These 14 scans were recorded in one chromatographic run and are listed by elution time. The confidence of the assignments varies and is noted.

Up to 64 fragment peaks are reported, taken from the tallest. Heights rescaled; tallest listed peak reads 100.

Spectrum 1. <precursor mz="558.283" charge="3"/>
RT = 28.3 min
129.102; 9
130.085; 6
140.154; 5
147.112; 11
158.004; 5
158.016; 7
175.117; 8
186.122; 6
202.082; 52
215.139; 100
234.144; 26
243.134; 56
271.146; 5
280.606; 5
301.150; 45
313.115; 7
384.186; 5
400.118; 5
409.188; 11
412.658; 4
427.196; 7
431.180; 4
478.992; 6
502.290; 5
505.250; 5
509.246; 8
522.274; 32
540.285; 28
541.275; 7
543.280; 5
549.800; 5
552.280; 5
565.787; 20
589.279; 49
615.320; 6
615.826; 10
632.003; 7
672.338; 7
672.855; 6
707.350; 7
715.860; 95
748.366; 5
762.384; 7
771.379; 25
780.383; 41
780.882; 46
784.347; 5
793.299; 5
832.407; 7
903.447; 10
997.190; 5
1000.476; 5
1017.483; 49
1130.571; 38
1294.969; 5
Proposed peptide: IESNVINADKPEESK (confident, 99%)
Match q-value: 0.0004
Source protein: ATP synthase subunit beta (atpD, P26527)
Specificity: one end was not made by the enzyme
What each peak is:
y1+ 147.112
y2+ 234.144
y5+ 589.279
y7+ 832.407
y8+ 903.447
y9+ 1017.483
y9++ 509.246
y10+ 1130.571
y10++ 565.787
y11++ 615.320
y12++ 672.338
y13++ 715.860
y14++ 780.383
b2+ 243.134
b5+ 543.280
y1-H2O+ 129.102
y1-NH3+ 130.085
y13-NH3++ 707.350
y14-H2O++ 771.379
a2+ 215.139
parent-H2O+++ 552.280
internal SN 202.082
internal SNV 301.150
y14++ isotope 780.882

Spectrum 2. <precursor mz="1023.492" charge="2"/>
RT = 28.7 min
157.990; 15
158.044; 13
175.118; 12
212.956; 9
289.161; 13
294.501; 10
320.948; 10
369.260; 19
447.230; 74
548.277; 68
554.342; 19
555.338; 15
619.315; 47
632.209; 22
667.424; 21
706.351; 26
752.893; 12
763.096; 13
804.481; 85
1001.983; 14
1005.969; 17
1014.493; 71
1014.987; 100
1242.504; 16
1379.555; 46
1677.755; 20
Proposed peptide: RVLGQLHGGPSSC[+47.9847]SATGTNR (leaning, 80%)
What each peak is:
y1+ 175.118
y2+ 289.161
y4+ 447.230
y5+ 548.277
y6+ 619.315
y7+ 706.351
y13+ 1242.504
y14+ 1379.555
b3+ 369.260
b5+ 554.342
b6+ 667.424
b7+ 804.481
parent-H2O++ 1014.493
parent-NH3++ 1014.987

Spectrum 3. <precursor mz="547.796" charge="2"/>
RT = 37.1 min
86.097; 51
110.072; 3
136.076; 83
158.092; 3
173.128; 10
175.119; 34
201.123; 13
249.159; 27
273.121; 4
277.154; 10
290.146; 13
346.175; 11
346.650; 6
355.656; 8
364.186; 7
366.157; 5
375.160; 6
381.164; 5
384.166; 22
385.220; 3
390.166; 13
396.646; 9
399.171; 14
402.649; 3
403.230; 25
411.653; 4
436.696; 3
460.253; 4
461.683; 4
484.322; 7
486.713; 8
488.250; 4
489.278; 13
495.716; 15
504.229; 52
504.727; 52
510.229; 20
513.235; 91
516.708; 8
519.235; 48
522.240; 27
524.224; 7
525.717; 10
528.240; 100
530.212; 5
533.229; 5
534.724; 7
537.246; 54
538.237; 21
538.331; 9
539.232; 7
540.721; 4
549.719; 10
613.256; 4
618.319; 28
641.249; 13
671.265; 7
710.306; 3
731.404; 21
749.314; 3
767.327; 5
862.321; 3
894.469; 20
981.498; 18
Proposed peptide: ISYLESQVR (confident, 99%)
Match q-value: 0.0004
Source protein: Phycobiliprotein ApcE (apcE, Q55544)
Specificity: one end was not made by the enzyme
What each peak is:
y1+ 175.119
y4+ 489.278
y5+ 618.319
y6+ 731.404
y7+ 894.469
y8+ 981.498
b2+ 201.123
b3+ 364.186
y1-NH3+ 158.092
y3-NH3+ 385.220
b3-H2O+ 346.175
a2+ 173.128
imm L/I 86.097
imm Y 136.076

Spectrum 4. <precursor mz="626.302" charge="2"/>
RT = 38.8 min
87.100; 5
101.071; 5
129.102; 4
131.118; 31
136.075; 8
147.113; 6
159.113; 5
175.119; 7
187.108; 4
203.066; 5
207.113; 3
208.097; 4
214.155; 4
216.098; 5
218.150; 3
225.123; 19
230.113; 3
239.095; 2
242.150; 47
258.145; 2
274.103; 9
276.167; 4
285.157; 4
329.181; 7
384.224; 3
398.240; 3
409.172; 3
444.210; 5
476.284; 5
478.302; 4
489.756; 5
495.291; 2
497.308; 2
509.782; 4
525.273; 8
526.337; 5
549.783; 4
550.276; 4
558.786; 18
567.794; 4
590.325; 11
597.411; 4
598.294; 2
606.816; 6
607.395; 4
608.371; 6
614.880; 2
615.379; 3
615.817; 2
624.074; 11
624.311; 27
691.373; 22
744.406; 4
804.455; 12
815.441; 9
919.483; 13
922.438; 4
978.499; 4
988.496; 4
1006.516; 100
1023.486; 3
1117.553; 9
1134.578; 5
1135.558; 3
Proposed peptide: SDAYAEHFLAK (fairly confident, 90%)
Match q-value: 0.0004
Source protein: Slr2004 protein (slr2004, P73837)
What each peak is:
y1+ 147.113
y2+ 218.150
y4+ 478.302
y6+ 744.406
y7+ 815.441
y8+ 978.499
y8++ 489.756
y9++ 525.273
b2+ 203.066
b3+ 274.103
y1-H2O+ 129.102
imm Y 136.075

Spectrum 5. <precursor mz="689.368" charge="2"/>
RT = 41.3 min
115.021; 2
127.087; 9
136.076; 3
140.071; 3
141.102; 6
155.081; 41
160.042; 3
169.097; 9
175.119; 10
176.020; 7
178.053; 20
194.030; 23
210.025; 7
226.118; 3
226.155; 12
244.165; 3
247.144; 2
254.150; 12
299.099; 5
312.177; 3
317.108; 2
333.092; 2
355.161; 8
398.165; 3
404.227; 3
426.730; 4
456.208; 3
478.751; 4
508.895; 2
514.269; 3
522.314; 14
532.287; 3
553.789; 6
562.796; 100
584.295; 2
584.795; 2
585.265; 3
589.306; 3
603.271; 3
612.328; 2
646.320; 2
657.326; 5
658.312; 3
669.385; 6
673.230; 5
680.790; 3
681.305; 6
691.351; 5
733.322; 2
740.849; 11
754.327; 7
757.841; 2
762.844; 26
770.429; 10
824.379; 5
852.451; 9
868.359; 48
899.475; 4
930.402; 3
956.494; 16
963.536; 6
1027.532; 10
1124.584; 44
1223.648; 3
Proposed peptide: GPVPAGETFPIHR (confident, 99%)
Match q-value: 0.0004
Source protein: ATP synthase subunit beta (atpD, P26527)
What each peak is:
y1+ 175.119
y2+ 312.177
y4+ 522.314
y5+ 669.385
y6+ 770.429
y7+ 899.475
y8+ 956.494
y8++ 478.751
y9+ 1027.532
y9++ 514.269
y10+ 1124.584
y10++ 562.796
y11+ 1223.648
y11++ 612.328
b2+ 155.081
b3+ 254.150
y10-H2O++ 553.789
b5-H2O+ 404.227
a2+ 127.087
a3+ 226.155
internal PA-CO 141.102
internal PA 169.097
internal PAG 226.118
internal PAGE 355.161
internal PAGET 456.208

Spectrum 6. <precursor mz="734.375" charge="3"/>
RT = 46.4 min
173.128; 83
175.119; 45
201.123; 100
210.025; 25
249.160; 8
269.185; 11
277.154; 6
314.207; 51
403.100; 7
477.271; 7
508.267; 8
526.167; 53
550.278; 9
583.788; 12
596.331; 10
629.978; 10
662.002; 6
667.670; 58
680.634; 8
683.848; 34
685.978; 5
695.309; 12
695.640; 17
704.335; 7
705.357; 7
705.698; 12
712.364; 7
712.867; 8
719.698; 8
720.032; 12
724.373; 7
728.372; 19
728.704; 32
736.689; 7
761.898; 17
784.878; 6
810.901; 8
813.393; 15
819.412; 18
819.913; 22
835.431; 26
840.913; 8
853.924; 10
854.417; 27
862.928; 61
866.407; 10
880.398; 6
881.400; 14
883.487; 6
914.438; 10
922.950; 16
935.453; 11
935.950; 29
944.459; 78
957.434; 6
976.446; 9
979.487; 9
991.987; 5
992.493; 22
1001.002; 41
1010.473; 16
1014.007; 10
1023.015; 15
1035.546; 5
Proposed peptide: SLLYSDVTRPGGNMYTTR[+14.0157]R (doubtful, 35%)
What each peak is:
y1+ 175.119
y10++ 583.788
y12++ 712.364
y13++ 761.898
y14++ 819.412
y15++ 862.928
y16++ 944.459
y16+++ 629.978
y17++ 1001.002
y17+++ 667.670
b2+ 201.123
b3+ 314.207
b4+ 477.271
b9+ 1035.546
b18++ 1014.007
y14-NH3++ 810.901
y15-H2O++ 853.924
y15-NH3++ 854.417
y16-H2O++ 935.453
y16-NH3++ 935.950
y17-H2O++ 991.987
y17-NH3++ 992.493
a2+ 173.128
parent-H2O+++ 728.372
parent-NH3+++ 728.704
internal LY-CO 249.160
internal LY 277.154
y12++ isotope 712.867
y14++ isotope 819.913

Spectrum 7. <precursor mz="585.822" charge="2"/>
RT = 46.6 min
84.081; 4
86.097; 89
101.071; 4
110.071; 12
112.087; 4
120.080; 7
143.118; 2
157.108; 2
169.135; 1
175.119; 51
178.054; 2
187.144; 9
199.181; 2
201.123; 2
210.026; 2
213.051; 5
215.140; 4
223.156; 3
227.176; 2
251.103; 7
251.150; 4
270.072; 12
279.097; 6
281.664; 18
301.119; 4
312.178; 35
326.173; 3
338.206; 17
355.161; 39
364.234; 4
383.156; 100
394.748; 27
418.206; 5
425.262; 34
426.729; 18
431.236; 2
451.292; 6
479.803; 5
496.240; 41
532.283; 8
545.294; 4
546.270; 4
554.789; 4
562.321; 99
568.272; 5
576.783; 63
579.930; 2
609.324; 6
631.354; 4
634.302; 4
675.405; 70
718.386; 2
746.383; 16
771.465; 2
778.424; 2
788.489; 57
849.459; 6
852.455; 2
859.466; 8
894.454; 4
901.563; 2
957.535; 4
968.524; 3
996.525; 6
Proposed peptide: DN[-17.0265]GILLHIHR (leaning, 75%)
What each peak is:
y1+ 175.119
y2+ 312.178
y3+ 425.262
y4+ 562.321
y5+ 675.405
y5++ 338.206
y6+ 788.489
y6++ 394.748
y7++ 451.292
y8++ 479.803
b2+ 213.051
b3+ 270.072
b4+ 383.156
b5+ 496.240
b6+ 609.324
b7+ 746.383
b8+ 859.466
b9+ 996.525
y1-H2O+ 157.108
y4-NH3+ 545.294
y6-NH3+ 771.465
a4+ 355.161
a7+ 718.386
internal IL-CO 199.181
internal LH-CO 223.156
internal IL 227.176
internal LH 251.150
internal LLH 364.234
imm L/I 86.097
imm H 110.071
imm R-NH3 112.087

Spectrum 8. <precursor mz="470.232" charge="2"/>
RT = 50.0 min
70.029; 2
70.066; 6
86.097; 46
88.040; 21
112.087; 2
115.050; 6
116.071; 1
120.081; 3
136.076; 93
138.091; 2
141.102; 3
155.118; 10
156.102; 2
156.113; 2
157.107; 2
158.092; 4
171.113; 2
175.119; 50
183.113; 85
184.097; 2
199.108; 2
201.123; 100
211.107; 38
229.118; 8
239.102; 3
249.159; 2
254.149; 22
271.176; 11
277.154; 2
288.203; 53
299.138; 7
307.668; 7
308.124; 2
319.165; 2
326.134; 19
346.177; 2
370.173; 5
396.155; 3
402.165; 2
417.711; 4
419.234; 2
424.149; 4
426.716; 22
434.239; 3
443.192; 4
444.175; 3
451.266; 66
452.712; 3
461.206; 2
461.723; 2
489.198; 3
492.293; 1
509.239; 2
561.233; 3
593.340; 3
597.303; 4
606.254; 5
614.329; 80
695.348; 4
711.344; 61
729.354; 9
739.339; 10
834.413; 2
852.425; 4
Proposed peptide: DLD[-18.0106]YYLR (leaning, 80%); D[-18.0106]LDYYLR (doubtful, 10%)
These differ only in where the modification sits.
Source protein: Allophycocyanin beta chain (apcB, Q01952)
What each peak is (first sequence):
y1+ 175.119
y2+ 288.203
y3+ 451.266
y4+ 614.329
y4++ 307.668
y5+ 711.344
b2+ 229.118
b3+ 326.134
b4+ 489.198
y1-H2O+ 157.107
y1-NH3+ 158.092
y2-NH3+ 271.176
y3-NH3+ 434.239
y4-NH3+ 597.303
b2-H2O+ 211.107
b3-H2O+ 308.124
a1+ 88.040
a2+ 201.123
a4+ 461.206
internal YL-CO 249.159
internal YL 277.154
internal D[-18.0106]YY 424.149
imm L/I 86.097
imm R-NH3 112.087
imm Y 136.076

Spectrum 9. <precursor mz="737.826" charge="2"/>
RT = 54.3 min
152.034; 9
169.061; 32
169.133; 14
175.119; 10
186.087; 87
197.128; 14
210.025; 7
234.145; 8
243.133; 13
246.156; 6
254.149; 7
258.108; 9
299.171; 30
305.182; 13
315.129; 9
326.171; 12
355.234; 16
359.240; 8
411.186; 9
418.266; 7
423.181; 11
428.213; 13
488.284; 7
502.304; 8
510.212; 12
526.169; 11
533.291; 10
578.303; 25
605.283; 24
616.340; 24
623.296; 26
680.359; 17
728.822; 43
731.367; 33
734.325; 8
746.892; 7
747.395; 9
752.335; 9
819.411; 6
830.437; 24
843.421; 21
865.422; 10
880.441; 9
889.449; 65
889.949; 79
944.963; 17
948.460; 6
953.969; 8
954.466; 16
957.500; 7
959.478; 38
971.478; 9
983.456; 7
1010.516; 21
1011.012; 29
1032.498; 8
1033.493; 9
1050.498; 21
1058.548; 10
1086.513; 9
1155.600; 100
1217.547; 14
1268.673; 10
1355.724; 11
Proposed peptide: QEMN[+0.9840]QYFDIASK (fairly confident, 95%)
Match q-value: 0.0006
Source protein: Phycobiliprotein ApcE (apcE, Q55544)
What each peak is:
y2+ 234.145
y3+ 305.182
y4+ 418.266
y5+ 533.291
y6+ 680.359
y7+ 843.421
y8+ 971.478
y9+ 1086.513
y10+ 1217.547
b2+ 258.108
y8-NH3+ 954.466
parent-H2O++ 728.822

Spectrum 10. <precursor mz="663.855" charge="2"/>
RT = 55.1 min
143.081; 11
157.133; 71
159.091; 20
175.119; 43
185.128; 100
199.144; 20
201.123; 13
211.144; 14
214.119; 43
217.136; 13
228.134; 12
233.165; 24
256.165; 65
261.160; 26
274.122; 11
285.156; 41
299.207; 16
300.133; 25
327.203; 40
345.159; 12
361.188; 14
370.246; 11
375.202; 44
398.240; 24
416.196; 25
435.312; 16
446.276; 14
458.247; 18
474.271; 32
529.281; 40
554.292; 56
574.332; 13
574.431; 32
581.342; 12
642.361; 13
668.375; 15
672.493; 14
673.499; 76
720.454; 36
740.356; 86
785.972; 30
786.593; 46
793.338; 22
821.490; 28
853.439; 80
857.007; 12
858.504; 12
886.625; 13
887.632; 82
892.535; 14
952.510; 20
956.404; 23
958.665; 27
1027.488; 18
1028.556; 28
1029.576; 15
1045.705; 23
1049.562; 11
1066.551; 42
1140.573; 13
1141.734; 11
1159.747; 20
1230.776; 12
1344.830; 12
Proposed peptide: IFNVLGEPVD[-18.0106]NK (leaning, 80%)
What each peak is:
y5+ 554.292
y7+ 740.356
y8+ 853.439
y9+ 952.510
b2+ 261.160
b3+ 375.202
b4+ 474.271
b10+ 1066.551
a2+ 233.165
a4+ 446.276
internal NVL 327.203
internal FNV 361.188

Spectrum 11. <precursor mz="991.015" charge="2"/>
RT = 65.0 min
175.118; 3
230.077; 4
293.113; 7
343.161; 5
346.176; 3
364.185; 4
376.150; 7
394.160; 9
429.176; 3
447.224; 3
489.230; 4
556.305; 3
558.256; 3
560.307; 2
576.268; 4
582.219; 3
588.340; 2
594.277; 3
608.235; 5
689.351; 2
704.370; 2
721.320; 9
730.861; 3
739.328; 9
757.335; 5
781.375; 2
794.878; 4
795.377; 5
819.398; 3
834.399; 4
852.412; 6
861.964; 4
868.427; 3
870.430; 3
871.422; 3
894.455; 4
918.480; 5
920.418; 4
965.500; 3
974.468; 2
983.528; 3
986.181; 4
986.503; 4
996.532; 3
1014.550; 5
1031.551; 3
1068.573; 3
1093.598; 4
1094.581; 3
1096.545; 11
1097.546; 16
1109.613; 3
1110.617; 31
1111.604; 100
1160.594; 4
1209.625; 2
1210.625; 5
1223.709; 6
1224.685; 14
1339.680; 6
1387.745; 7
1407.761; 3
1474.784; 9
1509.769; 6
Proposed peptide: YETLSYLPPLTDQ[+0.9840]QIAK (tentative, 55%); YETLSYLPPLTDQQ[+0.9840]IAK (tentative, 45%)
These differ only in where the modification sits.
Source protein: Ribulose bisphosphate carboxylase small subunit (cbbS, P54206)
What each peak is (first sequence):
y5+ 588.340
y9+ 1014.550
y10+ 1111.604
y10++ 556.305
y11+ 1224.685
y12+ 1387.745
y13+ 1474.784
b2+ 293.113
b3+ 394.160
b5+ 594.277
b6+ 757.335
b7+ 870.430
y9-H2O+ 996.532
y10-H2O+ 1093.598
y10-NH3+ 1094.581
b3-H2O+ 376.150
b4-H2O+ 489.230
b5-H2O+ 576.268
b6-H2O+ 739.328
b7-H2O+ 852.412
internal LSY-H2O 346.176
internal LSY 364.185

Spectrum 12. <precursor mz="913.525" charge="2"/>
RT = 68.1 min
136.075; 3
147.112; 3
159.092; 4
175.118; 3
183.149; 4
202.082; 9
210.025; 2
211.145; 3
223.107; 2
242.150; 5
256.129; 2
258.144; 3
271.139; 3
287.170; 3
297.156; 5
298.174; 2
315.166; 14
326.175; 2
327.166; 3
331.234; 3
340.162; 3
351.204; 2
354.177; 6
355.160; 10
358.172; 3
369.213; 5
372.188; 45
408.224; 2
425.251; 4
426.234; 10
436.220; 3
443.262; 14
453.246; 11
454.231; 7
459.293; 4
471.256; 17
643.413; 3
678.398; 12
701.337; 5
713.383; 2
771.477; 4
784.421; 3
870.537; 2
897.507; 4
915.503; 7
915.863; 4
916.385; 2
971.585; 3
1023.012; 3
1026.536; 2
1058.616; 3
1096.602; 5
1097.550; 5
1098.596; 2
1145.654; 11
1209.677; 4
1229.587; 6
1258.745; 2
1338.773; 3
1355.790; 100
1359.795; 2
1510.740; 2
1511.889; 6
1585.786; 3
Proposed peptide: NSLGVPISSTVQAIQAIK (confident, 99%)
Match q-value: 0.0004
Source protein: Allophycocyanin beta chain (apcB, Q01952)
Specificity: one end was not made by the enzyme
What each peak is:
y1+ 147.112
y3+ 331.234
y4+ 459.293
y6+ 643.413
y7+ 771.477
y8+ 870.537
y9+ 971.585
y10+ 1058.616
y11+ 1145.654
y12+ 1258.745
y13+ 1355.790
y13++ 678.398
y15+ 1511.889
b2+ 202.082
b3+ 315.166
b4+ 372.188
b5+ 471.256
y13-NH3+ 1338.773
b3-H2O+ 297.156
b4-H2O+ 354.177
b4-NH3+ 355.160
b5-H2O+ 453.246
b5-NH3+ 454.231
a3+ 287.170
a5+ 443.262
internal PI-CO 183.149
internal PI 211.145
internal IQ 242.150
internal SLG 258.144
internal PIS 298.174

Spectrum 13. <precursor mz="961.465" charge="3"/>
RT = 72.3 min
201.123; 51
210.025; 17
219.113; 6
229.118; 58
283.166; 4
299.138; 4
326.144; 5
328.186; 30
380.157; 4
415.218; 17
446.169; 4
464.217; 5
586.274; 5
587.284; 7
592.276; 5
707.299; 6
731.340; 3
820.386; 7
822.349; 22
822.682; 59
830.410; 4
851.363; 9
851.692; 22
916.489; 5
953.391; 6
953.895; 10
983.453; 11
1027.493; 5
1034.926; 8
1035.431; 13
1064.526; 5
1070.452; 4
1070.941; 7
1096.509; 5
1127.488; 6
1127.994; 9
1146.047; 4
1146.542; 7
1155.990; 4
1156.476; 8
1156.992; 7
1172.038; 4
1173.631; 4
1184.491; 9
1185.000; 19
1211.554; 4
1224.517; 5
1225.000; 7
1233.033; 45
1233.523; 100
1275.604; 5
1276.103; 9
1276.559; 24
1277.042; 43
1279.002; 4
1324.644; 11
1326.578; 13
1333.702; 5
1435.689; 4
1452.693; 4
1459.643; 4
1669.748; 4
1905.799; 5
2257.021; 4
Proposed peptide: AFIGAMVNGM[+15.9949]EYLQTFGEDTVPYRR isolated at M+1 (tentative, 55%)
What each peak is:
y18++ 1096.509
y19++ 1146.047
y20++ 1211.554
y22++ 1275.604
b2+ 219.113
y19++ isotope 1146.542
y22++ isotope 1276.103

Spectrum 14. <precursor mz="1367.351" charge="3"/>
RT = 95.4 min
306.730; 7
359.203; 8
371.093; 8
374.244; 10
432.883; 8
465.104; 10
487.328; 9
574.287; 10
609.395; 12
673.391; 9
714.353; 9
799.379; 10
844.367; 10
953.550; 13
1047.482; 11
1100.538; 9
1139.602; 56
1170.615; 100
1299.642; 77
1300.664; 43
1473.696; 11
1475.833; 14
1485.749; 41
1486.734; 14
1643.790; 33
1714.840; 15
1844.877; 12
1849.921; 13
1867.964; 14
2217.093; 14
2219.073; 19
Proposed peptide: VVTPVLSAWDAPSDPLSM[+15.9949]PLYEAGTWEPAEAEWLINK isolated at M+1 (leaning, 80%)
What each peak is:
y3+ 374.244
y4+ 487.328
y5+ 673.391
y10+ 1170.615
y11+ 1299.642
y12+ 1485.749
y14+ 1643.790
y15+ 1714.840
y19+ 2217.093
b6+ 609.395
b9+ 953.550
b11+ 1139.602
y19-NH3++ 1100.538
internal PLYEA 574.287

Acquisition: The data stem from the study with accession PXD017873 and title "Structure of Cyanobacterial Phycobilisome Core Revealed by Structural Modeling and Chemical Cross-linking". The sample derives from Synechocystis sp. PCC 6803 substr. GT-S. Experimental condition: treatment: BS3 chemical cross-linking. Proteolytic enzyme: trypsin. Mass spectrometer used: Q Exactive HF.